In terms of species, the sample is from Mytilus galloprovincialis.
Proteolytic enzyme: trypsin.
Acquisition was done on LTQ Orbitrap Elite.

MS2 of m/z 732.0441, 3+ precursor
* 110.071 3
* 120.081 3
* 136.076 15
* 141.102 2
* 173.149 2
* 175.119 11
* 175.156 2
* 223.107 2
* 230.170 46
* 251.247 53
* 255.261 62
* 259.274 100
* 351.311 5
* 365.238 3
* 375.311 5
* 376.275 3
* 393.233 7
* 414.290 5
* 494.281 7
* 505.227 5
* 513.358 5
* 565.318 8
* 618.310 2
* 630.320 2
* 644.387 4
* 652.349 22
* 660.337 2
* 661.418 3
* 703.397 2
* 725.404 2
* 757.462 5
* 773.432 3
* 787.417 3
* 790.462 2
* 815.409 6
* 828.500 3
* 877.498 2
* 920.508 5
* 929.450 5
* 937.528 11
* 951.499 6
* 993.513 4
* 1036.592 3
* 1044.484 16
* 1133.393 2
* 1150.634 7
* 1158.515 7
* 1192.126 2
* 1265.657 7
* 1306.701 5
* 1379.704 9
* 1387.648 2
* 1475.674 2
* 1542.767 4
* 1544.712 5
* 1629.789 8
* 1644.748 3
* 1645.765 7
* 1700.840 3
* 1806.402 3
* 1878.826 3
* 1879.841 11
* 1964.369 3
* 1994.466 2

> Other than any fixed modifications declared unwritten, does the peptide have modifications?
Yes. To be listed: a TMT 6/10/11-plex tag on the N-terminus and a TMT 6/10/11-plex tag on K12.

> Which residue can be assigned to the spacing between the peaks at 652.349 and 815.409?
The step is 163.060; tyrosine (Y) has residue mass 163.063 and matches it.

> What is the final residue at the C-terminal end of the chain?
R = arginine.

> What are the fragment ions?
120.08 -> F immonium, 136.08 -> Y immonium, 175.12 -> y_1, 230.17 -> tag ion, 365.24 -> a_1, 393.23 -> b_1, 494.28 -> b_2, 565.32 -> b_3, 644.39 -> y_3-NH3, 652.35 -> b_4, 661.42 -> y_3, 773.43 -> y_4-NH3, 787.42 -> a_5, 790.46 -> y_4, 815.41 -> b_5, 920.51 -> y_5-NH3, 929.45 -> b_6, 937.53 -> y_5, 1036.59 -> y_6, 1044.48 -> b_7, 1150.63 -> y_7, 1158.52 -> b_8, 1265.66 -> y_8, 1379.70 -> y_9, 1387.65 -> b_10-NH3, 1542.77 -> y_10, 1629.79 -> y_11, 1700.84 -> y_12

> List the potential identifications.
[TMT6plex]-YTASYNDNVFEK[TMT6plex]ER
How sure: confident
Could also be: -

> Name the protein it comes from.
peptidylprolyl isomerase (MGAL_10B081789, A0A8B6G566), residues 164 to 177.